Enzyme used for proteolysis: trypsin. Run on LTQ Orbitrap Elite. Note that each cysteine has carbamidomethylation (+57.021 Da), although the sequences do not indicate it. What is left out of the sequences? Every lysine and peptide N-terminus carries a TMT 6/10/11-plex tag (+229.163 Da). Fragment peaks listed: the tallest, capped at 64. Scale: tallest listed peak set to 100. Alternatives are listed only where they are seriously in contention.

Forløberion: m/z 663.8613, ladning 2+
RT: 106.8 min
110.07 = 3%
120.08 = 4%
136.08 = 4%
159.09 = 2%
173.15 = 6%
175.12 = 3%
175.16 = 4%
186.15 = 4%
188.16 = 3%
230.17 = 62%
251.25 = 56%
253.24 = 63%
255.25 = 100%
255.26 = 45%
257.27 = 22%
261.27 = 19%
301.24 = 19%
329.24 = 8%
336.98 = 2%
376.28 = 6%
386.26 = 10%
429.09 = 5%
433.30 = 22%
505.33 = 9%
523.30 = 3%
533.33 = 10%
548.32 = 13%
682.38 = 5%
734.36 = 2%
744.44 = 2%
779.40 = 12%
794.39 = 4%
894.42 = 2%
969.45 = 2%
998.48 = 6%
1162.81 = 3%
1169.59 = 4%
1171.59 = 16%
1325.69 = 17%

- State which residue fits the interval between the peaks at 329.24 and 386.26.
  The spacing comes out at 57.02. That corresponds to glycine (G), residue mass 57.02.

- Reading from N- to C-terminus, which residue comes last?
  The residue is lysine (K).

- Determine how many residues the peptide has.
  8 amino acid residues.

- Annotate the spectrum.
  - 230.17: tag ion
- 433.30: y2
- 301.24: a1
- 548.32: y3
- 779.40: b5
- 533.33: b3
- 386.26: b2
- 505.33: a3
- 329.24: b1
- 998.48: y7
- 376.28: y1
- 120.08: imm. F
- 794.39: y5
- 894.42: b6

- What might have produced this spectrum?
  VGFMN[+0.9840]DGK - 98%

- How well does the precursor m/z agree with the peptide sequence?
  The calculated m/z is 663.8600, so the error is +1.9 ppm.

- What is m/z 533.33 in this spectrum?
  m/z 533.33 is labelled b3, which refers to the first 3 residues (VGF), charge 1+.